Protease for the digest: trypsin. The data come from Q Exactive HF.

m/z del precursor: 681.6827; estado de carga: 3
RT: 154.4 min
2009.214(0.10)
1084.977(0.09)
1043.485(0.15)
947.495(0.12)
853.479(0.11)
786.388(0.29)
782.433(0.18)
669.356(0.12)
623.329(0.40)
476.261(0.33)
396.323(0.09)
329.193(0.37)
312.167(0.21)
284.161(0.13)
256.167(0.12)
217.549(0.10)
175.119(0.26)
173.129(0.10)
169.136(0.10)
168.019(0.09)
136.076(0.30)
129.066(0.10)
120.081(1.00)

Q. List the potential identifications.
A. KPENSILAFGAEYFFPGR - secure

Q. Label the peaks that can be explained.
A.
immonium F 120.081
int. GA 129.066
immonium Y 136.076
y1+ 175.119
y5++ 312.167
y3+ 329.193
y4+ 476.261
y5+ 623.329
b6+ 669.356
b7+ 782.433
y6+ 786.388
b8+ 853.479
y9+ 1043.485

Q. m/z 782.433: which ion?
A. What appears at m/z 782.433 is b7+, namely the first 7 residues (KPENSIL), charge 1+.